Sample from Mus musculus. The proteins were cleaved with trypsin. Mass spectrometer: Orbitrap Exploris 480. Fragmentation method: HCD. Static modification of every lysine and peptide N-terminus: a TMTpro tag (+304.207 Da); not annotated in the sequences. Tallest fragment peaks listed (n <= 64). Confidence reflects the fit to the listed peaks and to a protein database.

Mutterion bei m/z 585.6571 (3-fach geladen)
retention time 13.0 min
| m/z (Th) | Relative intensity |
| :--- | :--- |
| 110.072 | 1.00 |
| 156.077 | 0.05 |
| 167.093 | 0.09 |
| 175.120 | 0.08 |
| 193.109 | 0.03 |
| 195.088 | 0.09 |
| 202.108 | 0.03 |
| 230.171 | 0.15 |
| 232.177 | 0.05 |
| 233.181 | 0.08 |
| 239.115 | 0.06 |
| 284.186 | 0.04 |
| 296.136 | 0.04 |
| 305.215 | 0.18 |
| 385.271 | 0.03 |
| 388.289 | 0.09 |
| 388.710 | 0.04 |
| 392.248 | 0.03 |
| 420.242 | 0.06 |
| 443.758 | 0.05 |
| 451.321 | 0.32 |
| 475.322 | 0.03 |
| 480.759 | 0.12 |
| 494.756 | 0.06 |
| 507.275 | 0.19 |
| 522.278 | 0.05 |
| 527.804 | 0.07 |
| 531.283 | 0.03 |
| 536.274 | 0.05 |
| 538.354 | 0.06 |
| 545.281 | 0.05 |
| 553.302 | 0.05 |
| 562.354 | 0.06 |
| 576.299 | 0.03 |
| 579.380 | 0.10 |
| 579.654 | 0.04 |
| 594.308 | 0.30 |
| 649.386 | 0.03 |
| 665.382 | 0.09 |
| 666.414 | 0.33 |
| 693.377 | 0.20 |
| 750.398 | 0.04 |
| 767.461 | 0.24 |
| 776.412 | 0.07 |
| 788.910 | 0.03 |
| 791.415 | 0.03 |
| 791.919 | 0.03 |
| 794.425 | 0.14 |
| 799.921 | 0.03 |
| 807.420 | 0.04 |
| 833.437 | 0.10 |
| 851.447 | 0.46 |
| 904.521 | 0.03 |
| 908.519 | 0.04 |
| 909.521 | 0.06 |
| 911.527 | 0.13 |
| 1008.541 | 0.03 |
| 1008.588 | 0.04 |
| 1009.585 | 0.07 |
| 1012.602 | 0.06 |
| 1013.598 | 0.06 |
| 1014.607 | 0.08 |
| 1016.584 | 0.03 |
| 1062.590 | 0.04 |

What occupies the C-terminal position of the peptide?
Lysine, K.

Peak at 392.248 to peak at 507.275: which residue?
The step is 115.027; aspartate (D) has residue mass 115.027 and matches it.

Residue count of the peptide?
A total of 11 residues.

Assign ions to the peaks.
110.072: Imm-H; 851.447: b6; 666.414: y3; 451.321: y1; 594.308: b3; 767.461: y4; 693.377: b4; 507.275: b2; 305.215: tag ion; 794.425: b5; 833.437: b6-H2O; 579.380: y2; 665.382: a4; 167.093: int GH-CO; 195.088: int GH; 776.412: b5-H2O; 239.115: int HT; 562.354: y2-NH3; 494.756: b7^2+; 443.758: y5-H2O^2+; 545.281: b8^2+; 536.274: b8-H2O^2+; 296.136: int TGH; 1062.590: y7; 579.654: precursor-H2O^3+; 649.386: y3-NH3; 904.521: y5; 576.299: b3-H2O; 392.248: b1

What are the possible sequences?
1. SDSVTGHTSQK, probability 99%

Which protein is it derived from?
Dual E2 ubiquitin-conjugating enzyme/E3 ubiquitin-protein ligase BIRC6 (Birc6, O88738), residues 491 to 501.